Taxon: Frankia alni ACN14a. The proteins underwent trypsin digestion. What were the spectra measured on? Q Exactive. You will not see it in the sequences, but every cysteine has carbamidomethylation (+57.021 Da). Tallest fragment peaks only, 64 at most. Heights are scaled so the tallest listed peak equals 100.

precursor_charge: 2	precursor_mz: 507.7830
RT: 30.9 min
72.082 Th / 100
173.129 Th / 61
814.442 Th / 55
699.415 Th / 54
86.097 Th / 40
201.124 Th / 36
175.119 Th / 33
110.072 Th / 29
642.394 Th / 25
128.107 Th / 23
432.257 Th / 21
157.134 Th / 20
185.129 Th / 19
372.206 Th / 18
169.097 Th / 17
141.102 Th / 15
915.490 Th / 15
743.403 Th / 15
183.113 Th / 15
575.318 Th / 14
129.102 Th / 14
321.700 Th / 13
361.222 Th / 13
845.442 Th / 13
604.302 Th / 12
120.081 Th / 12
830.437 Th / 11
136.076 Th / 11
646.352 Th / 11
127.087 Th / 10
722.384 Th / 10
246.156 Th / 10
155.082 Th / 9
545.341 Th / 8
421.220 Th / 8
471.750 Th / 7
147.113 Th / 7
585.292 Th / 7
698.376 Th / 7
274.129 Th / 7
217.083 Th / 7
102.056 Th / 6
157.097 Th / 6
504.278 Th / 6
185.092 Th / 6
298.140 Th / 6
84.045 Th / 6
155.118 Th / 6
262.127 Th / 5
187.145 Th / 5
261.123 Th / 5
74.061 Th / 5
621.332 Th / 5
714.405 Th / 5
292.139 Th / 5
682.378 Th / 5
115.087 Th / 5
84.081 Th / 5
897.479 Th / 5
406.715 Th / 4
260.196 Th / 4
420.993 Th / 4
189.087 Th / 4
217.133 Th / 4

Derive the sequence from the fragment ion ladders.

The precursor m/z of 507.7830 at charge 2+ translates to a neutral mass of 1013.551 Da.

y fragments, read from the C-terminus, starting with one water and one proton (19.018):
y1 175.119: +156.101 = R
y3 361.222: +186.103 = perhaps S + V (order unknown)
y4 432.257: +71.035 = A
y5 545.341: +113.084 = L/I
y6 642.394: +97.053 = P
y7 699.415: +57.021 = G
y8 814.442: +115.027 = D
y9 915.490: +101.048 = T
Spacing between the final y ion and MH+: 99.07 = V

Sequence with mass gaps: VTDGPLA[186.103]R. Leu and Ile weigh the same, so both are written L.

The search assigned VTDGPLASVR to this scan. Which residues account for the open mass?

SV accounts for the 186.103 gap (calc. 186.100).
Calculated mass 1013.551 Da; observed 1013.551 Da.

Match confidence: near certain
Assignments: 72.082 imm V, 74.061 imm T, 86.097 imm L/I, 127.087 int. GP-CO, 155.082 int. GP, 157.134 int. LA-CO, 173.129 a2, 175.119 y1, 183.113 b2-H2O, 185.129 int. LA, 189.087 int. TD-CO, 201.124 b2, 217.083 int. TD, 298.140 b3-H2O, 321.700 y6++, 361.222 y3, 432.257 y4, 545.341 y5, 642.394 y6, 699.415 y7, 814.442 y8, 897.479 y9-H2O, 915.490 y9